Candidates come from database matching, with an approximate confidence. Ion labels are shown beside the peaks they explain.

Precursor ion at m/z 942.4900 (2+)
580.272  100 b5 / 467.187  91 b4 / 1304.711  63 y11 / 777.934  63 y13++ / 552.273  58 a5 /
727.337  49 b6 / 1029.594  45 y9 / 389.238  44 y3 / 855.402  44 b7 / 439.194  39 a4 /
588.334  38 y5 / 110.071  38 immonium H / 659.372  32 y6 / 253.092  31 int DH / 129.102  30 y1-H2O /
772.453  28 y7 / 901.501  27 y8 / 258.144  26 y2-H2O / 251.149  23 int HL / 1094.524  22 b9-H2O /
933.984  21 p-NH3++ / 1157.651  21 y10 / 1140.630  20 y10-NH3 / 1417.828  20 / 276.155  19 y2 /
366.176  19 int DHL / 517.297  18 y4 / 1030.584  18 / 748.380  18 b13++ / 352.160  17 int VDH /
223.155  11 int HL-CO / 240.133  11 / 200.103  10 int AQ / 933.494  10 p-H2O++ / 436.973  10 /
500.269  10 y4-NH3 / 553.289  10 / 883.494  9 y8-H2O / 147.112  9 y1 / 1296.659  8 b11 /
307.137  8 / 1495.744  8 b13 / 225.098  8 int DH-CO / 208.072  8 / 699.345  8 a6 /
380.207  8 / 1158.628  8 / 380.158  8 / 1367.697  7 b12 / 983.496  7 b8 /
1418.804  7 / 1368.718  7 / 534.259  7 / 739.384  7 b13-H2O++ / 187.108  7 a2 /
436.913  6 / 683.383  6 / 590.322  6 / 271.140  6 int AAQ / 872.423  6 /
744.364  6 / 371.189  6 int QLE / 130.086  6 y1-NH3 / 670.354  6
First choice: DVDHLFQKELAAQLEK (very high, 99%)
PTMs: none
Molecular formula: C84H134N22O27
Calculated mass: 1882.9789 Da
Matched intensity: 88%
Source protein: Guanylate-binding protein 1 (GBP1, P32455)
Protein positions: 375-390
Species: Homo sapiens
Residues the ladder does not order: D1-D3

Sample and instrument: The sample was taken from Homo sapiens. Proteolytic enzyme: trypsin. The fragmentation method was HCD.